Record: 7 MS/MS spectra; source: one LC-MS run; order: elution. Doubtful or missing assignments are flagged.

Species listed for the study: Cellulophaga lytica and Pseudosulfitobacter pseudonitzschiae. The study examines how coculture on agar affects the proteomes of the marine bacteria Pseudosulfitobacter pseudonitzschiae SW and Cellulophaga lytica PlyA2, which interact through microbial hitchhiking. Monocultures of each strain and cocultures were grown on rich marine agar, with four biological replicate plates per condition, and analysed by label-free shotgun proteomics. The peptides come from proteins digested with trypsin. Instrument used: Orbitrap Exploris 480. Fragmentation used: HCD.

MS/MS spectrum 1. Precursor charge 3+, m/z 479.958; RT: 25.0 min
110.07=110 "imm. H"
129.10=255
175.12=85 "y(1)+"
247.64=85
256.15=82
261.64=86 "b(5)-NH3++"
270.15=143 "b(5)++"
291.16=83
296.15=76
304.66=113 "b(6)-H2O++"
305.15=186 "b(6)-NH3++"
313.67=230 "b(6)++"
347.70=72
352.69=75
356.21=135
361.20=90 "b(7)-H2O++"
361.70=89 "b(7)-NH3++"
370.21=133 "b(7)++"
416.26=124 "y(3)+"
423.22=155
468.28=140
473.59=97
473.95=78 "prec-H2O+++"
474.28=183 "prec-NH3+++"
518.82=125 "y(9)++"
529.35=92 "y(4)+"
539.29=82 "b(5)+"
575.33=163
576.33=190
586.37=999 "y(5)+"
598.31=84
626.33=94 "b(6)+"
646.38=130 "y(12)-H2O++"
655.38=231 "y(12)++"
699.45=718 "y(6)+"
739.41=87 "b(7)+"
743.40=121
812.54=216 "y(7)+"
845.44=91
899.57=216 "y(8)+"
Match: KATTHSLLGLQLR
ID confidence: firm

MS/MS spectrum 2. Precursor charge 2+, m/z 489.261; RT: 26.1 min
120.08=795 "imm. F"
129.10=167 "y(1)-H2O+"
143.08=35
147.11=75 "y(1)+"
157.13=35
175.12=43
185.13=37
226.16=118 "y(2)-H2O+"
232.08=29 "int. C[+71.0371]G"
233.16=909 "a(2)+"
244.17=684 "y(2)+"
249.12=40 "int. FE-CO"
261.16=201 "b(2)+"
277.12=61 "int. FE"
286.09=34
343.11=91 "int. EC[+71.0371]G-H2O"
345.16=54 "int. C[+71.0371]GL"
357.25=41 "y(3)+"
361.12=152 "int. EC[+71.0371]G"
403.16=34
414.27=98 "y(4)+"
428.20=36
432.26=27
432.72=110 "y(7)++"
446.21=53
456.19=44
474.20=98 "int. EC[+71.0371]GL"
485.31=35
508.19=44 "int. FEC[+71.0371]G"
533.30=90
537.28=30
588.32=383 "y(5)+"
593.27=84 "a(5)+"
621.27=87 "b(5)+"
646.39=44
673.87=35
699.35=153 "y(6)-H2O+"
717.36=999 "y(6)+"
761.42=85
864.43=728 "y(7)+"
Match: LFEC[+71.0371]GLPK
ID confidence: good

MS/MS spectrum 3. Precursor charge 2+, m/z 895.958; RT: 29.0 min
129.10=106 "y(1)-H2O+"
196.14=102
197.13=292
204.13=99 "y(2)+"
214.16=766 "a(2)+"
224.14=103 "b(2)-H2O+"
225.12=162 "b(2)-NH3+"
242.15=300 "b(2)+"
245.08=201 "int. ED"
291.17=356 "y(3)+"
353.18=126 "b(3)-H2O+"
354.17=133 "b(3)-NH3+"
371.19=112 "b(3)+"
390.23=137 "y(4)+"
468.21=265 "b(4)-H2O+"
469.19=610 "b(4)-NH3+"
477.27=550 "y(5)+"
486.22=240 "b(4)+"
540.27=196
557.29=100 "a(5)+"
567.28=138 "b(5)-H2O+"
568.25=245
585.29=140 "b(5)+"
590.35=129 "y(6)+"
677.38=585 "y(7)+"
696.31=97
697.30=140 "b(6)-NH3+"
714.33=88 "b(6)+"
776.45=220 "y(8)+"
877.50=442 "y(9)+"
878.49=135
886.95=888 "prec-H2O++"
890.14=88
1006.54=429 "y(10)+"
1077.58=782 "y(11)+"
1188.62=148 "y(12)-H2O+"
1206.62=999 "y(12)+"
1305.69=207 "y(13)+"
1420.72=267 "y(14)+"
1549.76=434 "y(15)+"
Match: QIEDVEAETVSISVSGK
ID confidence: firm

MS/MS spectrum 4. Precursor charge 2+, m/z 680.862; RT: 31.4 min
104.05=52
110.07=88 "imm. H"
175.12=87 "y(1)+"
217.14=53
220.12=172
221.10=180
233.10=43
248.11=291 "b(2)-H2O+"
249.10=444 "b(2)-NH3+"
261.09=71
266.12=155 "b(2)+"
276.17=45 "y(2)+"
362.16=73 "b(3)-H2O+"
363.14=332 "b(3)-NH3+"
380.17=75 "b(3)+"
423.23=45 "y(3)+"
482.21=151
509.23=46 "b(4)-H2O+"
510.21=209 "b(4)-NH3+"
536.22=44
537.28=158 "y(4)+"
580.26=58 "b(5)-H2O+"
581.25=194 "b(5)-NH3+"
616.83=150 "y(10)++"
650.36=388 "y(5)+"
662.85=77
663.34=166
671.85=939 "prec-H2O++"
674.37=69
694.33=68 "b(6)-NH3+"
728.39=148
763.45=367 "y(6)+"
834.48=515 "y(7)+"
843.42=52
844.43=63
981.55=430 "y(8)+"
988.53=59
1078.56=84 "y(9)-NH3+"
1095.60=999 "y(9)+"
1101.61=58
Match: QHNFAILNFTR
ID confidence: firm

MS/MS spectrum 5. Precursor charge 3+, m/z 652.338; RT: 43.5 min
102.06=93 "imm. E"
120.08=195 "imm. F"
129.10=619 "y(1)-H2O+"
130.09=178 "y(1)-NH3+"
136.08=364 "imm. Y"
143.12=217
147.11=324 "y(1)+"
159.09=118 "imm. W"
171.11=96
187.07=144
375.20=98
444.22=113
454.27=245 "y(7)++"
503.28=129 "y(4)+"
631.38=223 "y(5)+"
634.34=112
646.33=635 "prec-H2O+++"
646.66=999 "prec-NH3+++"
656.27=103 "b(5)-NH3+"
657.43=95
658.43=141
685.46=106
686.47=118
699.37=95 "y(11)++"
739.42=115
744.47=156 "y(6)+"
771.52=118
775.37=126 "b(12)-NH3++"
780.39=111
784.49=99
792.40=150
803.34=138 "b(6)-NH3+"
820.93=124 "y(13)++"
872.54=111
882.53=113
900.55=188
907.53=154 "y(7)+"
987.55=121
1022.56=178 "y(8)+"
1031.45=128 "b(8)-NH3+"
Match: QWDKDFLDYLKNLEK
ID confidence: firm

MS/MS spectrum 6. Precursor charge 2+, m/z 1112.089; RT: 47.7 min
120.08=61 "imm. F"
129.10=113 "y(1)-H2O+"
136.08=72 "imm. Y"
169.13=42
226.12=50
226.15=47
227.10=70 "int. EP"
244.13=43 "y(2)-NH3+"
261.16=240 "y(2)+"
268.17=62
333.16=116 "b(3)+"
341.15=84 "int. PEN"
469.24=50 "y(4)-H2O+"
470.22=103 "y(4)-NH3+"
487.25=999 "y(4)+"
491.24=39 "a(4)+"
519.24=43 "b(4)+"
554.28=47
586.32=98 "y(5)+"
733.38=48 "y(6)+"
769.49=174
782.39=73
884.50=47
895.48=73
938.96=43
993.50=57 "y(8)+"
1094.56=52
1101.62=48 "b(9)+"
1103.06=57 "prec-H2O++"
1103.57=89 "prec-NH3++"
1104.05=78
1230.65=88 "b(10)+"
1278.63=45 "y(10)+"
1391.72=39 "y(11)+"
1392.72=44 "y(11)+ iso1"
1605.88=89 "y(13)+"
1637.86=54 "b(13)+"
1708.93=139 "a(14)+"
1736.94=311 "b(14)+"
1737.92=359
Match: AFNWVTLLREPYFVPENK
ID confidence: firm

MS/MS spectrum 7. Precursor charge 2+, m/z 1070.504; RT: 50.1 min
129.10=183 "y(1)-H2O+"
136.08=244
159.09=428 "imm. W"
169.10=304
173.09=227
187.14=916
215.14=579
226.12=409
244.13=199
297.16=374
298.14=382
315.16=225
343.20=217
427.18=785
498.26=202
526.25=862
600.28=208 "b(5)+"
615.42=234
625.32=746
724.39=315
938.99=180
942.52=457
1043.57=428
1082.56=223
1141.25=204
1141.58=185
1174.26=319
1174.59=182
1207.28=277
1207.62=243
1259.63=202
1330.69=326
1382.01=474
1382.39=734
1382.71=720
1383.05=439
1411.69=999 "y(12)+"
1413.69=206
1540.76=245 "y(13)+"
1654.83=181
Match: GDWQLEPSLMLQMTDFTK
ID confidence: tentative